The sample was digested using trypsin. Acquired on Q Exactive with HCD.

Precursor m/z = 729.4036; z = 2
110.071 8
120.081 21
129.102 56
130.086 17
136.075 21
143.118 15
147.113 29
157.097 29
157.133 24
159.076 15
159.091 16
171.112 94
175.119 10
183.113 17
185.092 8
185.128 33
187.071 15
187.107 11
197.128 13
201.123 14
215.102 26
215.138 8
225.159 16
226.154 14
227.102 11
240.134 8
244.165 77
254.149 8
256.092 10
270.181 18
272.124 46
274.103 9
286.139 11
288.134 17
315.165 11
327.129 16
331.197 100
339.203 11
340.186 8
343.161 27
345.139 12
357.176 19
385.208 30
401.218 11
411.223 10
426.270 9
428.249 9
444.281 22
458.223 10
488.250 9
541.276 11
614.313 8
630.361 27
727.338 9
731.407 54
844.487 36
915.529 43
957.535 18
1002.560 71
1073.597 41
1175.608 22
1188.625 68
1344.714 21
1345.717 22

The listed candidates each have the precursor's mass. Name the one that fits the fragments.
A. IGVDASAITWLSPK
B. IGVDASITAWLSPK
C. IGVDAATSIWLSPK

The answer is IGVDASAITWLSPK, option A.

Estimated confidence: 99%
Peak assignments: 129.102 is y_1-H2O, 130.086 is y_1-NH3, 143.118 is a_2, 147.113 is y_1, 157.097 is int(GV), 157.133 is int(AI-CO), 159.076 is int(AS), 159.091 is W immonium, 171.112 is b_2, 183.113 is int(LS-H2O), 185.092 is int(SP), 185.128 is int(AI), 187.071 is int(DA), 187.107 is int(VD-CO), 197.128 is int(IT-H2O), 201.123 is int(LS), 215.102 is int(VD), 215.138 is int(IT), 226.154 is y_2-H2O, 244.165 is y_2, 256.092 is int(DAS-H2O), 270.181 is b_3, 272.124 is int(GVD), 274.103 is int(DAS), 286.139 is int(VDA), 288.134 is int(TW), 331.197 is y_3, 343.161 is int(GVDA), 345.139 is int(DASA), 385.208 is b_4, 401.218 is int(ITW), 426.270 is y_4-H2O, 444.281 is y_4, 488.250 is int(TWLS), 614.313 is b_7, 630.361 is y_5, 731.407 is y_6, 844.487 is y_7, 915.529 is y_8, 1002.560 is y_9, 1073.597 is y_10, 1188.625 is y_11, 1344.714 is y_13, 1345.717 is y_13 13C